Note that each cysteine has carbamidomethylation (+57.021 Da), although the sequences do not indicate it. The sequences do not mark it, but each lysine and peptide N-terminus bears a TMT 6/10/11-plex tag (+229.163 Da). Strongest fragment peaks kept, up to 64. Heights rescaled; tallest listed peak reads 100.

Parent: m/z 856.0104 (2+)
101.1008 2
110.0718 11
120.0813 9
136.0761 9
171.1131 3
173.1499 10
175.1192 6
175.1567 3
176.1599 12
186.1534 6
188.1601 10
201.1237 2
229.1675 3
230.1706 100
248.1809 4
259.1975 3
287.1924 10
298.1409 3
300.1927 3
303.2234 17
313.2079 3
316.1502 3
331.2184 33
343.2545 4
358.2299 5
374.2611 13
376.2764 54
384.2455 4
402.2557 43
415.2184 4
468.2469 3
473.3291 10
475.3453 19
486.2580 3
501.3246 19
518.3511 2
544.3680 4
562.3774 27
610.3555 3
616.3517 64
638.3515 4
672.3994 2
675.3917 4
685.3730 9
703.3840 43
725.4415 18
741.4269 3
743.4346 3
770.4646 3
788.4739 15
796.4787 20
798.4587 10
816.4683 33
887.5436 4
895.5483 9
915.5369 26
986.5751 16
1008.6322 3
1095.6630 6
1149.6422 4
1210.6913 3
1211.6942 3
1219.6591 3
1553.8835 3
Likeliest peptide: TAVDSLVAYSVK
How sure: 99%
Modified residues: only the fixed ones; Monoisotopic mass: 1709.9969 Da; Mass error: +5.4 ppm; Intensity explained: 83%; Cleavages seen: 11 of 11; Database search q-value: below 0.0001; Protein: Cytoskeleton-associated protein 4 (Ckap4, Q8BMK4); Position in protein: 528-539; Species: Mus musculus; Order not fixed by the main ion series: none
Matched peaks: Imm-Y at 136.0761, internal AV at 171.1131, internal SL at 201.1237, tag ion at 230.1706, internal DSL-H2O at 298.1409, internal SLV at 300.1927, a1 at 303.2234, internal DSL at 316.1502, b1 at 331.2184, a2 at 374.2611, y1 at 376.2764, b2-H2O at 384.2455, b2 at 402.2557, internal VDSL at 415.2184, a3 at 473.3291, y2 at 475.3453, b3 at 501.3246, y3-H2O at 544.3680, y3 at 562.3774, b4 at 616.3517, a5 at 675.3917, b5-H2O at 685.3730, b5 at 703.3840, y4 at 725.4415, a6 at 788.4739, y5 at 796.4787, b6-H2O at 798.4587, b6 at 816.4683, a7 at 887.5436, y6 at 895.5483, b7 at 915.5369, b8 at 986.5751, y7 at 1008.6322, y8 at 1095.6630, b9 at 1149.6422, y9 at 1210.6913, y9 isotope at 1211.6942

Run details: The biological source of the sample is Mus musculus. The sample: material: skeletal muscle. Proteolysis: trypsin. Mass spectrometer used: Q Exactive HF.